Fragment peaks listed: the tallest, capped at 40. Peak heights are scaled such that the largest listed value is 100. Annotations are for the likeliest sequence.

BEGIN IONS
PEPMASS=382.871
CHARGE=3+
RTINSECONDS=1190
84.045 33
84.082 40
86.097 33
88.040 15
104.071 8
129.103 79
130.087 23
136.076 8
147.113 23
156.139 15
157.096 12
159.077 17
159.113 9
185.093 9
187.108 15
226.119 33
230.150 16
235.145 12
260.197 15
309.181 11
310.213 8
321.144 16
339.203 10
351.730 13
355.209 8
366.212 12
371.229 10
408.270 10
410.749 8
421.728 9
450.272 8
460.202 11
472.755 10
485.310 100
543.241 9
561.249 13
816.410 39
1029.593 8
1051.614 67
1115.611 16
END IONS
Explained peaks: 84.05 -> immonium Q-NH3, 84.08 -> immonium K-NH3, 86.10 -> immonium L/I, 88.04 -> immonium D, 129.10 -> y1-H2O, 130.09 -> y1-NH3, 147.11 -> y1, 157.10 -> b3-H2O^2+, 185.09 -> b2-H2O, 260.20 -> y2, 339.20 -> int. PQL, 371.23 -> y3-NH3, 460.20 -> int. KTDD, 472.76 -> y8^2+, 485.31 -> y4, 816.41 -> y7
Match: TTKTDDPQLK
Reliability: confident
Elemental formula: C48H83N13O19 | Intensity explained: 57% | Cleavages seen: 5 of 9 | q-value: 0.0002 | From protein: Cyclic AMP-dependent transcription factor ATF-1 (ATF1, P18846) | Protein positions: 206-215 | Taxon: Homo sapiens

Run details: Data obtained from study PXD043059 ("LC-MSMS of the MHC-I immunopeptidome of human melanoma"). Derived from Homo sapiens. Sample details: extract: MHC class I immunoprecipitated peptides. The peptides were not produced by a protease digestion step. The mass spectrometer was orbitrap.